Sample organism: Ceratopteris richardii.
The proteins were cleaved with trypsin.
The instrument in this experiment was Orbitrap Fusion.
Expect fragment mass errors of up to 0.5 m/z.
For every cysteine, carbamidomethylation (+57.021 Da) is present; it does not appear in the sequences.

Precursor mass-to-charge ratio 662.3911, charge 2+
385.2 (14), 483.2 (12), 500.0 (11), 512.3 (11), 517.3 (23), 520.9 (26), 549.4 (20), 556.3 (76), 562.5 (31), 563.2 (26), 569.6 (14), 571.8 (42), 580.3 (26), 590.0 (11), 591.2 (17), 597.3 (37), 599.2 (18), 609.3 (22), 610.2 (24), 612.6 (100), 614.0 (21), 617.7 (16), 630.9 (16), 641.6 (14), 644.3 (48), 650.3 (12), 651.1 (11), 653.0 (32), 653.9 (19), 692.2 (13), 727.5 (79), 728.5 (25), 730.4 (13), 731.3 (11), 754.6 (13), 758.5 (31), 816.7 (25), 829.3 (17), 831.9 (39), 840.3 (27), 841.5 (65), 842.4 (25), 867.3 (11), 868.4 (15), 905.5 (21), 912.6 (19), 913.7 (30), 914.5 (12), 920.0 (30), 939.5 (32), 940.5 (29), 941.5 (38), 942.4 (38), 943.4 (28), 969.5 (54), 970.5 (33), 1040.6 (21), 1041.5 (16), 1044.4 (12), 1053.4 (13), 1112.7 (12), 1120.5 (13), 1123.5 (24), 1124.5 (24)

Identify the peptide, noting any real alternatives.
VIAAGANPIQITR
How sure: 99%

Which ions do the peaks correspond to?
m/z 727.5: y6
m/z 556.3: y11++
m/z 841.5: y7
m/z 969.5: y9
m/z 597.3: b7
m/z 970.5: y9 13C
m/z 653.0: prec-H2O++
m/z 520.9: y10++
m/z 580.3: b7-NH3
m/z 728.5: y6 13C
m/z 842.4: y7 13C
m/z 517.3: y4
m/z 1040.6: y10
m/z 912.6: y8
m/z 1041.5: y10 13C
m/z 483.2: b6

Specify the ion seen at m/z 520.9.
m/z 520.9 corresponds to y10++, i.e. the last 10 residues (AGANPIQITR), charge 2+.

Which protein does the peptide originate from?
Uncharacterized protein (KP509_34G041900, A0A8T2QKR7), residues 175 to 187.

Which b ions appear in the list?
b6 and b7.

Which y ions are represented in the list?
y4, y6, y7, y8, y9, y10 and y11.